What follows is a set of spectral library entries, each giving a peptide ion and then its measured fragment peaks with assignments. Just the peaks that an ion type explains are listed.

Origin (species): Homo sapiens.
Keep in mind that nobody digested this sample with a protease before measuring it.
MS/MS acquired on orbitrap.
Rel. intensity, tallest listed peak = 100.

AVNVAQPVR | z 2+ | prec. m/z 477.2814
70.066 15 imm. P
72.082 39 imm. V
84.045 3 imm. Q-NH3
87.056 10 imm. N
101.072 3 imm. Q
143.118 69 a2
171.113 35 b2
175.120 13 y1
186.124 28 VN-CO internal
197.128 3 PV internal
214.119 17 VN internal
285.156 41 b3
354.214 10 y3-NH3
371.241 26 y3
384.223 5 b4
481.288 4 y4-H2O
482.274 4 y4-NH3
499.298 21 y4
553.310 4 y5-NH3
570.337 100 y5
669.405 29 y6
766.415 9 y7-NH3
783.450 80 y7
Probability: 0.99